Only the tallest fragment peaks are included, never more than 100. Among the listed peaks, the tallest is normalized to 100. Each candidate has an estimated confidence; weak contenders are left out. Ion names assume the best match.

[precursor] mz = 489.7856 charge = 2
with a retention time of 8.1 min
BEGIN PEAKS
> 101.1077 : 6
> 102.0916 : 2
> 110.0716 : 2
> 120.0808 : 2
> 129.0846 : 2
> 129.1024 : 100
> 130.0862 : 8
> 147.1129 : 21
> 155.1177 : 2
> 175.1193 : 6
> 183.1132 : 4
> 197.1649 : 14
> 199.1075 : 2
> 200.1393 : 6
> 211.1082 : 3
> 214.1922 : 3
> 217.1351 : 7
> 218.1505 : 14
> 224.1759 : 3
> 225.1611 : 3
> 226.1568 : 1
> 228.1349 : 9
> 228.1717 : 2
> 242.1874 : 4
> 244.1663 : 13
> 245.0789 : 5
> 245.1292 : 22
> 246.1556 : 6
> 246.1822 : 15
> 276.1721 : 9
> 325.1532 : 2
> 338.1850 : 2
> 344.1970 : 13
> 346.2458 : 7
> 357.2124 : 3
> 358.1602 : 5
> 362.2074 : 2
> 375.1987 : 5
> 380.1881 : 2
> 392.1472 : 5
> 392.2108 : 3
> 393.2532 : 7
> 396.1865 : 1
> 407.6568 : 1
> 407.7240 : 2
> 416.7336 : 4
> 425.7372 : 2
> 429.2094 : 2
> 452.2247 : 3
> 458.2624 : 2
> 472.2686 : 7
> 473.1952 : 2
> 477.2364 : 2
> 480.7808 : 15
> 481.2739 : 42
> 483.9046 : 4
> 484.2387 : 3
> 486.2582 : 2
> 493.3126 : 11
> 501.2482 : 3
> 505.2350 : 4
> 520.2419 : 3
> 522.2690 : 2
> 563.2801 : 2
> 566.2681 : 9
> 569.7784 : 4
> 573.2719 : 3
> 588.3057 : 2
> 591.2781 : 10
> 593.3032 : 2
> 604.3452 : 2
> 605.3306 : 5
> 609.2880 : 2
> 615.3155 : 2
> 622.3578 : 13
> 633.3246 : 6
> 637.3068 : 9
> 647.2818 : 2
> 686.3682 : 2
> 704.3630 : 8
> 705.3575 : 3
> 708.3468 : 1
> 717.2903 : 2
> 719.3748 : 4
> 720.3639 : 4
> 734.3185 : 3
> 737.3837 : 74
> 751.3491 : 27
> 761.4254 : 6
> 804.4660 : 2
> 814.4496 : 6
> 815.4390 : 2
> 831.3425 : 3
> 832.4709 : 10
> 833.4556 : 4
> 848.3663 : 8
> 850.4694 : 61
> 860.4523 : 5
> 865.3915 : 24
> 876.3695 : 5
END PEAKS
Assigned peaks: 129.1024: y1-H2O+, 737.3837: y6+, 850.4694: y7+, 481.2739: parent-NH3++, 147.1129: y1+, 480.7808: parent-H2O++, 218.1505: y2+, 622.3578: y5+, 493.3126: y4+, 276.1721: int. FK, 130.0862: y1-NH3+, 346.2458: y3+, 814.4496: b7-H2O+, 633.3246: b5+, 761.4254: b6+, 101.1077: a1+, 200.1393: y2-H2O+, 245.0789: int. DE, 358.1602: int. IDE, 392.1472: int. DEF, 605.3306: y5-NH3+, 719.3748: y6-H2O+, 242.1874: b2+, 720.3639: y6-NH3+, 416.7336: b7++, 357.2124: b3+, 225.1611: b2-NH3+, 214.1922: a2+, 520.2419: int. DEFK, 224.1759: b2-H2O+, 425.7372: y7++, 458.2624: a4+, 486.2582: b4+, 815.4390: b7-NH3+, 604.3452: y5-H2O+, 615.3155: b5-H2O+, 120.0808: imm(F), 407.7240: b7-H2O++
Proposed peptide: KIDEFKAK - 99%
Modifications: none
Molecular formula: C45H75N11O13
Precursor error: +2.1 ppm
Explained intensity: 59%
Cleavages seen: 7 of 7
Protein: 5-formaminoimidazole-4-carboxamide-1-(beta)-D-ribofuranosyl 5'-monophosphate synthetase (purP, Q6LXH8)
Residues: 178-185
Observed mass: 977.557 Da
Residues the ladder does not order: none
Likely interfering peptide: INNANNYR (2+), giving 175.1193: y1+, 228.1349: b2+, 338.1850: y2+, 452.2247: y3+, 566.2681: y4+, 637.3068: y5+, 751.3491: y6+, 865.3915: y7+

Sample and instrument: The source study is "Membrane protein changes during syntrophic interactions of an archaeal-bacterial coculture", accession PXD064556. Species listed for the study: Nitratidesulfovibrio vulgaris str. Hildenborough and Methanococcus maripaludis S2. Stationary-phase cells pelleted, washed, sonicated in Tris; 100 µg protein reduced, alkylated and trypsin-digested by protein aggregation capture; peptides analysed by EASY nanoLC1000 with Orbitrap Exploris 480 MS/MS, label-free. Experimental condition: treatment: monoculture; material: whole cells; medium: CCMA medium, anaerobic, 37 °C; time: stationary phase. Digestion of the proteins employed trypsin. Instrument: Orbitrap Exploris 480; fragmentation: HCD.